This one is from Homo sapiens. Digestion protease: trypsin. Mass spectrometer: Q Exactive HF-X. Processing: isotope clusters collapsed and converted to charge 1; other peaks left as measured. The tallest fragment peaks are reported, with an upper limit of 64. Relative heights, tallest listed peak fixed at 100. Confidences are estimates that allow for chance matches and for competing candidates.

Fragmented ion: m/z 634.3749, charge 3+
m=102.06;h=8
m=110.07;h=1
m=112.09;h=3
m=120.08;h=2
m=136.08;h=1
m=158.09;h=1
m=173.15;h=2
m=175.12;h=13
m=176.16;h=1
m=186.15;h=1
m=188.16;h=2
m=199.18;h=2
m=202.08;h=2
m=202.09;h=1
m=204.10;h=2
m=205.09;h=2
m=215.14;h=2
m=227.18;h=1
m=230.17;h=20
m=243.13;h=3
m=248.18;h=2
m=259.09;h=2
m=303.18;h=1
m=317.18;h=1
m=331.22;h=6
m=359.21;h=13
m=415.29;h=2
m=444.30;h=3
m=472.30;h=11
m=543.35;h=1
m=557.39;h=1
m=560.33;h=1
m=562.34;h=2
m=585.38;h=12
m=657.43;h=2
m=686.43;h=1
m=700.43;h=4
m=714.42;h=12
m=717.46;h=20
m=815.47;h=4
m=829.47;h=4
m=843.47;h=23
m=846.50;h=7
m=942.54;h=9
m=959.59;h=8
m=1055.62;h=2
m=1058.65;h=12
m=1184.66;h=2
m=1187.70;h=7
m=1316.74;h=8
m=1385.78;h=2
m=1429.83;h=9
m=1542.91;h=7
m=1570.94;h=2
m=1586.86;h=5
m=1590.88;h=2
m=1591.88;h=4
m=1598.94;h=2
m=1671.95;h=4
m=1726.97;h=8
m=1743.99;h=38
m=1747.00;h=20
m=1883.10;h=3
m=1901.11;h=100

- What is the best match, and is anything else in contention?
  [TMT6plex]-ELLEEVLEGK[TMT6plex]QR (0.99)

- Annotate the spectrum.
  m/z 1901.11: p
m/z 843.47: b5
m/z 717.46: y4
m/z 230.17: cleaved tag
m/z 359.21: b1
m/z 175.12: y1
m/z 1058.65: y7
m/z 714.42: b4
m/z 585.38: b3
m/z 472.30: b2
m/z 942.54: b6
m/z 1429.83: y10
m/z 1316.74: y9
m/z 959.59: y6
m/z 102.06: imm(E)
m/z 1187.70: y8
m/z 1542.91: y11
m/z 846.50: y5
m/z 331.22: a1
m/z 700.43: y4-NH3
m/z 829.47: y5-NH3
m/z 815.47: a5
m/z 243.13: internal-LE
m/z 112.09: imm(R-NH3)
m/z 444.30: a2
m/z 259.09: internal-EE
m/z 1055.62: b7
m/z 415.29: internal-GK[TMT6plex]
m/z 1598.94: b10
m/z 215.14: internal-LE-CO
m/z 199.18: internal-LL-CO
m/z 1184.66: b8
m/z 303.18: y2
m/z 557.39: a3
m/z 686.43: a4
m/z 227.18: internal-LL
m/z 158.09: y1-NH3
m/z 543.35: internal-GK[TMT6plex]Q

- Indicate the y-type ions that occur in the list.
  y1, y2, y4, y5, y6, y7, y8, y9, y10 and y11.

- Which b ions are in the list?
  b1, b2, b3, b4, b5, b6, b7, b8 and b10.

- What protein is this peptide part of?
  Cingulin (CGN, Q9P2M7), residues 474 to 485.

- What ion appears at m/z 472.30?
  The signal at m/z 472.30 is annotated b2: the first 2 residues (EL), charge 1+.